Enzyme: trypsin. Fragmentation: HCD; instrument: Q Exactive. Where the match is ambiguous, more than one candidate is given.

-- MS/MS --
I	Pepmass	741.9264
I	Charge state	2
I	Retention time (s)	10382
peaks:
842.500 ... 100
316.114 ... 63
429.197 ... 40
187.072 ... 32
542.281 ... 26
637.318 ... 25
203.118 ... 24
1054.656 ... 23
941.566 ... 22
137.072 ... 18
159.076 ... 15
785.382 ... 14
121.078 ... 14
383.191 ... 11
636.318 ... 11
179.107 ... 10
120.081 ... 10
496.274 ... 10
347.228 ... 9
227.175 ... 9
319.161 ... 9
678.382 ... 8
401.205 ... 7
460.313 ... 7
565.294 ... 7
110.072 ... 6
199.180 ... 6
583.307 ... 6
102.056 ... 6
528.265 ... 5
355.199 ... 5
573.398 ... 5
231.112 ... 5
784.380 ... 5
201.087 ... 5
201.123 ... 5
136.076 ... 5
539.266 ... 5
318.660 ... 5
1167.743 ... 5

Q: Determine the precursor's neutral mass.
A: Applying (m/z − 1.00728) × 2 yields 1481.838 Da.

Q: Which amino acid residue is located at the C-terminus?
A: K, lysine.

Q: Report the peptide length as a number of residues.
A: It contains 14 residues.

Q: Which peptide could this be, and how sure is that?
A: DAEILVPGDIISIK (0.99)

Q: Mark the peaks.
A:
102.056	imm E
159.076	a(2)
187.072	b(2)
199.180	internal IL-CO
201.087	internal AE
201.123	internal IS
227.175	internal IL
316.114	b(3)
347.228	y(3)
383.191	internal PGDI
401.205	a(4)
429.197	b(4)
460.313	y(4)
496.274	internal PGDII
542.281	b(5)
573.398	y(5)
583.307	internal PGDIIS
842.500	y(8)
941.566	y(9)
1054.656	y(10)
1167.743	y(11)

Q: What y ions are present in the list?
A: y3, y4, y5, y8, y9, y10 and y11.